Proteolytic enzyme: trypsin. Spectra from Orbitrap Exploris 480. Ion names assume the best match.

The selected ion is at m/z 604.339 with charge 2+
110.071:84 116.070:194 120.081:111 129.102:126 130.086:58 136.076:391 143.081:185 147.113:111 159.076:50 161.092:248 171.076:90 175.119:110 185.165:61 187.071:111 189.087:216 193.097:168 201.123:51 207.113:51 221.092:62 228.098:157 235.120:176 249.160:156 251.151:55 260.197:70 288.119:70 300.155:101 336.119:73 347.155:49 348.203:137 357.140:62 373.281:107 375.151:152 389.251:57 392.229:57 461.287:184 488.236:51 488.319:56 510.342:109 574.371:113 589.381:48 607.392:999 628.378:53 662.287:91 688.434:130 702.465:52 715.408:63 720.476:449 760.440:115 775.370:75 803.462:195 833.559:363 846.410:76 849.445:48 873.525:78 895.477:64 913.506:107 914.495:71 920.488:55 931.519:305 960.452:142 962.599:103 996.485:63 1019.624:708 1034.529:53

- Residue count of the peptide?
  It contains 10 residues.

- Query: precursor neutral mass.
  Taking the proton mass 1.00728 off the m/z and then multiplying by 2 gives 1206.663 Da.

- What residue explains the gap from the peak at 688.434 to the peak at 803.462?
  The interval measures 115.028 and matches aspartate (D), residue mass 115.027.

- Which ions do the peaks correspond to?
  136.08 immonium Y
175.12 y1
249.16 a2
389.25 y3
488.32 y4
688.43 y6
803.46 y7
913.51 y8-H2O
914.50 y8-NH3
931.52 y8

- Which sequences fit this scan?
  1. YLQDSIVTIR (confident, 99%)
Probable second peptide in the scan: STGEILPHLLK [z=2] - y1 147.11, b2 189.09, y2 260.20, y3 373.28, b4 375.15, b5 488.24, y4 510.34, y5 607.39, y6 720.48, y7 833.56, y8 962.60, y9 1019.62